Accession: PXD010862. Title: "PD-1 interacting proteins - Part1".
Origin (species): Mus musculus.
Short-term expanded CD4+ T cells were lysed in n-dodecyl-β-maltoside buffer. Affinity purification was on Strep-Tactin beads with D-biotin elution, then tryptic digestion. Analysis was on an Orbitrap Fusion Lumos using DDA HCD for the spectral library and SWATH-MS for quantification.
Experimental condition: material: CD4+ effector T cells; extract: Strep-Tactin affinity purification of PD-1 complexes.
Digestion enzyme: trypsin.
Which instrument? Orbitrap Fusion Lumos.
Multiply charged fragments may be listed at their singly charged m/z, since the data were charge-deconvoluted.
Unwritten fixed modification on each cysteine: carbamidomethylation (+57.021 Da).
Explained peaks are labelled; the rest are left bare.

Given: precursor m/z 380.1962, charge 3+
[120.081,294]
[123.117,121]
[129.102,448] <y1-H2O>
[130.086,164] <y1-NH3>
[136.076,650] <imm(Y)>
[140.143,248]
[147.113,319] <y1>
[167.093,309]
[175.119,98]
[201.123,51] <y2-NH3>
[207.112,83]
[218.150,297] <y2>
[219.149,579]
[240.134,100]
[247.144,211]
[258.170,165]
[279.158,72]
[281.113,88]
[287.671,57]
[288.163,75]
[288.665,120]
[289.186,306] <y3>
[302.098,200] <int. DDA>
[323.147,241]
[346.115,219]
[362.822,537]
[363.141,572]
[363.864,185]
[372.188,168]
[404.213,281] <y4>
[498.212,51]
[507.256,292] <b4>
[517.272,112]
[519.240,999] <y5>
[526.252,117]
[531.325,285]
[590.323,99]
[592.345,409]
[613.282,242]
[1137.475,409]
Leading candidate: YKQSLDDAAK
Confidence in the match: 0.99
Could also be: none
Molecular formula: C49H79N13O18
Share of listed intensity explained: 39%
Bonds covered: 6 of 9
Organism: Mus musculus
Observed mass: 1137.567 Da
Residues whose order the peaks leave open: Y1-S4